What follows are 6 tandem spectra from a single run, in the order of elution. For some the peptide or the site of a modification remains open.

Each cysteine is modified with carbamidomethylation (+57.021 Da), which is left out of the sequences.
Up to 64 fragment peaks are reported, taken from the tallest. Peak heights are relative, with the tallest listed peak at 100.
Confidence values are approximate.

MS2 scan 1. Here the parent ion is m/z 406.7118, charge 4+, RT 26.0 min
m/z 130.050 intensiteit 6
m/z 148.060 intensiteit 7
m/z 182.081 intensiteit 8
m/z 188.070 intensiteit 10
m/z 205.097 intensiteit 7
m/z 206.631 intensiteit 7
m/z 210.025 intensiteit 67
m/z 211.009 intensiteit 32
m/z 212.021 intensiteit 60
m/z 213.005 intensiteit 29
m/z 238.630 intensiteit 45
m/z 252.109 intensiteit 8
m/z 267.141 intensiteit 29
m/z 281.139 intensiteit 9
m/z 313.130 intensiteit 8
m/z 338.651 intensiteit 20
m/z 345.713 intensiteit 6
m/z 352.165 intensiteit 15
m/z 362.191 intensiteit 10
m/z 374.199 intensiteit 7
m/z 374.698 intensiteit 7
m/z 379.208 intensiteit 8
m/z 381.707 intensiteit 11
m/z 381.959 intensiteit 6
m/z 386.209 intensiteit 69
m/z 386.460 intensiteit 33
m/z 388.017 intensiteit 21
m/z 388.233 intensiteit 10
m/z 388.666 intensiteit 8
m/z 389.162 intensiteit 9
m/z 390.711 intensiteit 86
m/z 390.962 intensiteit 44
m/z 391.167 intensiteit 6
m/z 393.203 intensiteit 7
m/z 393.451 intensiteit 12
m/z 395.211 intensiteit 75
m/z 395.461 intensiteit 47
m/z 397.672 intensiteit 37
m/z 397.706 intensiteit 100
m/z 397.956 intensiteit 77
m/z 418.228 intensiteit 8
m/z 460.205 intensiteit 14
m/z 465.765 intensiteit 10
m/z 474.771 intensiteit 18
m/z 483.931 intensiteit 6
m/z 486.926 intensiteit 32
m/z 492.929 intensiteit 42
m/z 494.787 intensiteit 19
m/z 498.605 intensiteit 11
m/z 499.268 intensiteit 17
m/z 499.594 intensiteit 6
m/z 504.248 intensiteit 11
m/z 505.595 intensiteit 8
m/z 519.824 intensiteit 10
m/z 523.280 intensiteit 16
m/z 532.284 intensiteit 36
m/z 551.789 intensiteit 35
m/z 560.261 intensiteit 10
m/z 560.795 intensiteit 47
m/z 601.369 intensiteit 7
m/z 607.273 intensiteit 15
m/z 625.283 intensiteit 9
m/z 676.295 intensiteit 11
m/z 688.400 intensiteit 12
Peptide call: M(+15.99)KDIGDLSKKISGSE
Conf.: 90%
Modifications: oxidation on M1
Formula: C67H118N18O26S
Intensity explained: 28%
Species: Chlamydomonas reinhardtii
Peak assignments:
130.050 → y1-18
148.060 → y1
281.139 → b5^2+
338.651 → b6^2+
374.199 → y11^3+
390.711 → precursor-64^4+
390.962 → precursor-64^4+ M+1
391.167 → b3
418.228 → y8^2+
465.765 → y9-18^2+
474.771 → y9^2+
492.929 → b14^3+
504.248 → b4
523.280 → y10-18^2+
532.284 → y10^2+
551.789 → y11-18^2+
560.795 → y11^2+
676.295 → b6

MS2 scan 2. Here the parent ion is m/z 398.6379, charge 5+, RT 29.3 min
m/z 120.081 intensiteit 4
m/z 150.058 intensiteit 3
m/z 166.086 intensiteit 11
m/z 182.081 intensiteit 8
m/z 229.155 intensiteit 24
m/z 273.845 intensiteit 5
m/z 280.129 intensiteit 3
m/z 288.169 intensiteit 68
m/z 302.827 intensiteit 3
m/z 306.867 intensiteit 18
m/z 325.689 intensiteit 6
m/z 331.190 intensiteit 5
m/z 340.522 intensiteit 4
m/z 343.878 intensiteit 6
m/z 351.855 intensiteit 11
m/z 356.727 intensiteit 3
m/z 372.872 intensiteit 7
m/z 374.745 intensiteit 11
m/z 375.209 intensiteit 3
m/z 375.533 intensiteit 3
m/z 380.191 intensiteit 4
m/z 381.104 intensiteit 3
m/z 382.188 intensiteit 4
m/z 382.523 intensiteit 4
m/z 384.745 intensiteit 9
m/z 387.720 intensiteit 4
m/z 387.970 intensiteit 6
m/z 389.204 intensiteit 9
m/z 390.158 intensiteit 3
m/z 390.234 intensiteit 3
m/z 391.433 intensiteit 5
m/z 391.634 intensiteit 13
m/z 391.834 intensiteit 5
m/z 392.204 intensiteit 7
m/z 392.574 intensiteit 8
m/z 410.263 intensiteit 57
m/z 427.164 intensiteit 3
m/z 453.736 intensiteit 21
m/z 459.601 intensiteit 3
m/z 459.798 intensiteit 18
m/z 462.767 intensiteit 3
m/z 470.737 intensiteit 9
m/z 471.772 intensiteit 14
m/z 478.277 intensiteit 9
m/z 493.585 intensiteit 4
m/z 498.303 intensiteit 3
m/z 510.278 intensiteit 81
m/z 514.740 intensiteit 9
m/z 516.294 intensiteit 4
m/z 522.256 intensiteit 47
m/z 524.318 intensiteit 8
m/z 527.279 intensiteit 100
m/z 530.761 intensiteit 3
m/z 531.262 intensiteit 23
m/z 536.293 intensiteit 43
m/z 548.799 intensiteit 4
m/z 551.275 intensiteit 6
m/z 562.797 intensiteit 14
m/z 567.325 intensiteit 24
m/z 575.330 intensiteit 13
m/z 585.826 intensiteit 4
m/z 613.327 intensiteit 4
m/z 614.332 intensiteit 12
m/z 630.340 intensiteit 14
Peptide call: TRNKLVTEEVAAKVRKF
Conf.: 90%
Modifications: none
Formula: C88H153N27O25
Intensity explained: 24%
Species: Chlamydomonas reinhardtii
Peak assignments:
120.081 → immonium F
166.086 → y1
273.845 → y7^3+
306.867 → y8^3+
356.727 → b6^2+
374.745 → y6^2+
410.263 → y7^2+
459.601 → y12^3+
459.798 → y8^2+
462.767 → b8-18^2+
471.772 → b8^2+
524.318 → y9^2+
536.293 → b9^2+
585.826 → b10^2+

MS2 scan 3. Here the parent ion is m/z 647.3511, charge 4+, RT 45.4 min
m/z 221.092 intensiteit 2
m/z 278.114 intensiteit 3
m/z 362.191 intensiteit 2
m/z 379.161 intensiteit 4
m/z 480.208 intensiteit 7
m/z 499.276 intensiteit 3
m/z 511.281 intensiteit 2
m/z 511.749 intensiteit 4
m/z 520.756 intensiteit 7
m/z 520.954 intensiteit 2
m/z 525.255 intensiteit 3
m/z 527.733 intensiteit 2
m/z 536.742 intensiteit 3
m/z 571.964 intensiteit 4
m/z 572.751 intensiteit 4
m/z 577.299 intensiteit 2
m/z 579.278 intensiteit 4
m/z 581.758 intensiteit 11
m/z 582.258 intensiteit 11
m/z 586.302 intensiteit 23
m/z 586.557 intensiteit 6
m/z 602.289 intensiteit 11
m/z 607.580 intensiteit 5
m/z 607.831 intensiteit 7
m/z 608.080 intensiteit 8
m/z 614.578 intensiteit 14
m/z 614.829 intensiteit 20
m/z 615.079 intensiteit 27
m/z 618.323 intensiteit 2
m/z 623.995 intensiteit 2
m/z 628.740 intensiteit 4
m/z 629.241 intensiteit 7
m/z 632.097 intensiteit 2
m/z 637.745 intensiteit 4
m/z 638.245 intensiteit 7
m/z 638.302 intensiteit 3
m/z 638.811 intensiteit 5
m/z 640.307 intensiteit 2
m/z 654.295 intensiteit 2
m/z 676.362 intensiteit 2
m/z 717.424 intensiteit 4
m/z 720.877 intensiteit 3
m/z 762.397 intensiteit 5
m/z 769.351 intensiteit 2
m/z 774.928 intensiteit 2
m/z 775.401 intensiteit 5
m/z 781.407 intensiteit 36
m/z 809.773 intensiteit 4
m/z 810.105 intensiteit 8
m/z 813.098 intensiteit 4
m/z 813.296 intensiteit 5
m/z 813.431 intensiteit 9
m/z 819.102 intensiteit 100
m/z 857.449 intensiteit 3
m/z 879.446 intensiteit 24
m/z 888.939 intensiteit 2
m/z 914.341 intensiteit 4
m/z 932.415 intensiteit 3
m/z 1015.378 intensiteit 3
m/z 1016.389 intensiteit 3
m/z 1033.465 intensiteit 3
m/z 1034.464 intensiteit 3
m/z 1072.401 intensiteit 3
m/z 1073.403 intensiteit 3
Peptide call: TDRIKEAQEKTGLQDGVRTGTGLL
Conf.: 60%
Peak assignments:
571.964 → b15^3+
623.995 → b17^3+
717.424 → y7
762.397 → b21^3+
781.407 → b22^3+
819.102 → b23^3+
857.449 → b15^2+

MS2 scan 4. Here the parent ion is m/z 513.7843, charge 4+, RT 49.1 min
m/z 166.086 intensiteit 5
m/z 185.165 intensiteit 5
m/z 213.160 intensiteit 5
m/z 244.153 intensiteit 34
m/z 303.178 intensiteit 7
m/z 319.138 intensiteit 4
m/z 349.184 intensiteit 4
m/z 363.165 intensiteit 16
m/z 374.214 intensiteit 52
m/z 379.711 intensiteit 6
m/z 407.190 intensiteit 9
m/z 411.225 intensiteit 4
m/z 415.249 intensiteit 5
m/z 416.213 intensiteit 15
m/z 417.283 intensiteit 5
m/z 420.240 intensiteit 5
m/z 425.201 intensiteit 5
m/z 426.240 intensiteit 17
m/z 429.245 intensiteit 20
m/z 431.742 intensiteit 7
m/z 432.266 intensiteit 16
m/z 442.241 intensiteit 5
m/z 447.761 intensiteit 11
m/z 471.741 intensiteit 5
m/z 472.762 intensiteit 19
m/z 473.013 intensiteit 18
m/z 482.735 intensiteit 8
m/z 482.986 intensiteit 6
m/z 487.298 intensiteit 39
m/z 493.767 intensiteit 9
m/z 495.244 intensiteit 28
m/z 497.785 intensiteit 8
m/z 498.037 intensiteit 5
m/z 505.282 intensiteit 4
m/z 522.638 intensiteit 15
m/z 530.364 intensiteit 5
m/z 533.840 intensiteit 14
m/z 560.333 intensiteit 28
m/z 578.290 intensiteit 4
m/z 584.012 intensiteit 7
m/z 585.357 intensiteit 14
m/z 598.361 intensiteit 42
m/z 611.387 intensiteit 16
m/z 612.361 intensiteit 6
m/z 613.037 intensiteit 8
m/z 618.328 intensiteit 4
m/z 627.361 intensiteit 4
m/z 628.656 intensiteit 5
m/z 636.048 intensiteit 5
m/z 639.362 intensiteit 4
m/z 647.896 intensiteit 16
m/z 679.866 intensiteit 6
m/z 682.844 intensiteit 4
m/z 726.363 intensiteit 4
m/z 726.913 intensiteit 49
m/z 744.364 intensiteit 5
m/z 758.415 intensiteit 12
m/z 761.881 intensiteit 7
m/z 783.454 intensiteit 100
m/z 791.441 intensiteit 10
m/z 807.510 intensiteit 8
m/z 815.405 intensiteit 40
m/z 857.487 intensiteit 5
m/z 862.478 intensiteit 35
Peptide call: AGAKVKELYGM(+15.99)AESALAKAK
Conf.: 90%
Modifications: oxidation on M11
Formula: C90H154N24O28S
Intensity explained: 5%
Species: Chlamydomonas reinhardtii
Peak assignments:
417.283 → y4
497.785 → precursor-64^4+
498.037 → precursor-64^4+ M+1
530.364 → y5
618.328 → b12^2+
682.844 → b13^2+
726.363 → b14^2+
761.881 → b15^2+

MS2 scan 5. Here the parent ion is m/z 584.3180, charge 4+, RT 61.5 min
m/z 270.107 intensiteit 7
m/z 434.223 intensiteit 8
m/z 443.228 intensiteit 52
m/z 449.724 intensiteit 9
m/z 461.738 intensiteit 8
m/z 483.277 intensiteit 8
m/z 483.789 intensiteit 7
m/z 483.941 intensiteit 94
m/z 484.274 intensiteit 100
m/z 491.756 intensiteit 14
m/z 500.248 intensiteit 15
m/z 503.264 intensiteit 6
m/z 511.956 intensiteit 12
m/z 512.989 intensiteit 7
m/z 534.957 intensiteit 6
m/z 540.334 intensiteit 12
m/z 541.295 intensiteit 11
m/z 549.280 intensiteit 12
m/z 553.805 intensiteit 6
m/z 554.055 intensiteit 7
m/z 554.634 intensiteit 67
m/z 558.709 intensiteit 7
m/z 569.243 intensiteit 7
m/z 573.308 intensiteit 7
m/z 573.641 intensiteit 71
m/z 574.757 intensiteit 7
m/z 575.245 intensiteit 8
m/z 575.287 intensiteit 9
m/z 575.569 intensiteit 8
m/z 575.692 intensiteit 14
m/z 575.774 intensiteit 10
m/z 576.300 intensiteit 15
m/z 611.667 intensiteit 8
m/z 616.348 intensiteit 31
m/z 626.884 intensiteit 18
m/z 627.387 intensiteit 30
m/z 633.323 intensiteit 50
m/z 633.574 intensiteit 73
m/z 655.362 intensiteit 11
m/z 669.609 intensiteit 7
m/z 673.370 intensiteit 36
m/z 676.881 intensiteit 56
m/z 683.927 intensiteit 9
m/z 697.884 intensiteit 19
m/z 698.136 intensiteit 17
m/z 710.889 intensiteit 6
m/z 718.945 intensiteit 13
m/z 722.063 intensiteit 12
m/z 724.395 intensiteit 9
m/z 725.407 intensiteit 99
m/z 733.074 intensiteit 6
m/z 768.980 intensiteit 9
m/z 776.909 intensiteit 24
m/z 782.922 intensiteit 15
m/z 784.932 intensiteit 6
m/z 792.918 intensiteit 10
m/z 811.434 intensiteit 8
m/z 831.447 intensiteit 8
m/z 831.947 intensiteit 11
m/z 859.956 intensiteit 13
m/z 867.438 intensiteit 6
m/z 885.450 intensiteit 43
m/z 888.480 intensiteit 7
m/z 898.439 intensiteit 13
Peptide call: CKTIIGPDPPGLQRGNGRLVW
Conf.: 90%
Modifications: only the fixed ones
Formula: C103H168N32O28S
Intensity explained: 57%
Species: Chlamydomonas reinhardtii
Peak assignments:
270.107 → internal-GPD
434.223 → b8-18^2+
443.228 → b8^2+
483.941 → y13^3+
484.274 → y13^3+ M+1
491.756 → b9^2+
503.264 → b4
554.634 → y15^3+
573.641 → y16^3+
616.348 → b5
655.362 → b6-18
673.370 → b6
676.881 → y12^2+
725.407 → y13^2+
782.922 → y14^2+
831.447 → y15^2+
831.947 → y15^2+ M+1
859.956 → y16^2+
867.438 → b8-18
885.450 → b8

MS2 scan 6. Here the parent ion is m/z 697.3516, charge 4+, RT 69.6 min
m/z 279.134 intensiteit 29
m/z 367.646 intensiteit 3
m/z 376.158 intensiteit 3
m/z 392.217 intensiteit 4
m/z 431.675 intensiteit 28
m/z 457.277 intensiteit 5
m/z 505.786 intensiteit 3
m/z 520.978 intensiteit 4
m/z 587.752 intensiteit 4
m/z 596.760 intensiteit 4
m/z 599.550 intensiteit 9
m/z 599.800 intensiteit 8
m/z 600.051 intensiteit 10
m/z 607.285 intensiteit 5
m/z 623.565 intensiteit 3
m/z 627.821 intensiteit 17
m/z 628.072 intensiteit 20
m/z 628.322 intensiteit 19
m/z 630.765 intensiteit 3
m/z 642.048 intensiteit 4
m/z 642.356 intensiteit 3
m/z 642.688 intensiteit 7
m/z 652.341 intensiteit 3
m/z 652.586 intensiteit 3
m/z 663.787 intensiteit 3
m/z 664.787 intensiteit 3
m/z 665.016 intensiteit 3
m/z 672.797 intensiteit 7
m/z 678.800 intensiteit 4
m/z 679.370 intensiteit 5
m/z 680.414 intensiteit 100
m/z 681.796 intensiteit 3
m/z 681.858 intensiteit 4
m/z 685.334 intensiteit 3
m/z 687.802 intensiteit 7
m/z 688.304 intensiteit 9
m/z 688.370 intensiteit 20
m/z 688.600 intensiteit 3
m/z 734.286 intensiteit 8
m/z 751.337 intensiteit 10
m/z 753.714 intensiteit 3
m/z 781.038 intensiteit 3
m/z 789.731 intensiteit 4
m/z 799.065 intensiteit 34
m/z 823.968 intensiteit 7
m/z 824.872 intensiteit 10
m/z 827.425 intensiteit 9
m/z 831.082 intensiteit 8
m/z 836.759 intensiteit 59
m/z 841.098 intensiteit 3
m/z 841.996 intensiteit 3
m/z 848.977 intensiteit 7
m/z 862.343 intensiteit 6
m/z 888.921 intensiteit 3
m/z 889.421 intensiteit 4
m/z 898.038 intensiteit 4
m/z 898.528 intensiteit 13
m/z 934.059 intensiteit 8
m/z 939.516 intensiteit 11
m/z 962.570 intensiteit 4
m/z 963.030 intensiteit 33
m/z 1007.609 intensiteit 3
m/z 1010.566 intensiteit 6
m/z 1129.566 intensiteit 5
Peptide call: HQDSEHQPTAEQLFKPTLVAHLPY
Conf.: 90%
Modifications: none
Formula: C126H188N34O38
Intensity explained: 41%
Species: Chlamydomonas reinhardtii
Peak assignments:
279.134 → y2
367.646 → b6^2+
392.217 → y3
431.675 → b7^2+
505.786 → y9^2+
630.765 → b11^2+
642.356 → y17^3+
642.688 → y17^3+ M+1
734.286 → b6
751.337 → b13^2+
799.065 → b21^3+
824.872 → b14^2+
836.759 → b22^3+
841.098 → y22^3+
862.343 → b7
888.921 → b15^2+
889.421 → b15^2+ M+1
963.030 → y17^2+
1010.566 → y9
1129.566 → b20^2+

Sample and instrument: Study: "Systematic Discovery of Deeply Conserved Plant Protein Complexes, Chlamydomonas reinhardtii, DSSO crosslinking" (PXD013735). Organism(s): Chlamydomonas reinhardtii. Sample conditions: run type: fraction series; strain: UTEX 90; material: whole-cell native extract; treatment: DSSO crosslinking (0.5 mM, 1 hour); extract: size exclusion chromatography fraction of native extract; fraction: SEC fraction 15. Digest: chymotrypsin. Instrument and fragmentation method: Orbitrap Fusion Lumos, CID.